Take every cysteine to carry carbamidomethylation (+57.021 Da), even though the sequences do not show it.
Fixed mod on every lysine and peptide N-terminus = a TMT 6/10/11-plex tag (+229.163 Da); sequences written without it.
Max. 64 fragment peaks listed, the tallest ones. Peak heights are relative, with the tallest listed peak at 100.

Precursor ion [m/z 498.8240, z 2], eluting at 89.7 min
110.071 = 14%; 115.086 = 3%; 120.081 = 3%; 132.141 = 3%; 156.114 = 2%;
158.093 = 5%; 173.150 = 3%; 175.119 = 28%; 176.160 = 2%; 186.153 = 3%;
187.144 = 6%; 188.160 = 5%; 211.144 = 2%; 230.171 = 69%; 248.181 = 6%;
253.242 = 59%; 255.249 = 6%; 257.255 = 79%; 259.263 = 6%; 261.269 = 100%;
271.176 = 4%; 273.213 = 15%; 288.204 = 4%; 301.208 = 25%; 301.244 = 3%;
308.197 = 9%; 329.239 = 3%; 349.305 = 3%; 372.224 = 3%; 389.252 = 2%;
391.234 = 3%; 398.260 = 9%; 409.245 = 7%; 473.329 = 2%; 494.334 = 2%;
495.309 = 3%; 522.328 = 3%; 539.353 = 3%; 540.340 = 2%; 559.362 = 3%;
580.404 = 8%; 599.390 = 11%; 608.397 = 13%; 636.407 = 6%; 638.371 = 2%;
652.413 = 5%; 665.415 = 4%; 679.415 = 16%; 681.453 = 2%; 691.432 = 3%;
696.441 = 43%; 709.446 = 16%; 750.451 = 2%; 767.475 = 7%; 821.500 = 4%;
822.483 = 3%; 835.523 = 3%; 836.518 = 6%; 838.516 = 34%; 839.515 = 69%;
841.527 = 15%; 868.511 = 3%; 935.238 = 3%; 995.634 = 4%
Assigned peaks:
m/z 175.119: y1 +R
m/z 288.204: y2 +L
m/z 389.252: y3 +T
m/z 599.390: y5 +PI
m/z 696.441: y6 +P
m/z 301.208: b1 +A
m/z 398.260: b2 +P
m/z 495.309: b3 +P
m/z 608.397: b4 +I
m/z 709.446: b5 +T
m/z 158.093: y1-NH3
m/z 271.176: y2-NH3
m/z 372.224: y3-NH3
m/z 679.415: y6-NH3
m/z 691.432: b5-H2O
m/z 273.213: a1
m/z 580.404: a4
m/z 681.453: a5
m/z 308.197: PPI internal
m/z 409.245: PPIT internal
m/z 522.328: PPITL internal
m/z 230.171: tag ion
ID: APPITLR
Match probability: 99%
Modifications: only the fixed ones | Monoisotopic mass: 995.6331 Da | Precursor error: +0.4 ppm | Explained intensity: 38% | Cleavages seen: 6 of 6 | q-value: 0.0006 | Protein: Eukaryotic translation initiation factor 2A (MGAL_10B076953, A0A8B6EZ91) | Location: 2-8 | Measured neutral mass: 995.633 Da

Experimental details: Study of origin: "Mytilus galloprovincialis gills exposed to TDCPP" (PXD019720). The sample analysed here came from Mytilus galloprovincialis. Mediterranean mussels were exposed for 7 and 28 days to seawater (control), an acetone solvent control, or 10 µg/L of the flame retardant TDCPP, and their gill proteomes were compared. Gill protein pools from the six treatments were labelled with TMT 6-plex, with one pool per treatment in each of three multiplexed experiments. Each experiment was split into eight high-pH reversed-phase fractions. Sample details: run type: fraction series; material: gills; mixed conditions: control, solvent control (acetone) and TDCPP 10 µg/L at 7 and 28 days; extract: high pH reversed-phase peptide fraction; fraction: fraction 7. Digested with trypsin. The instrument in this experiment was LTQ Orbitrap Elite.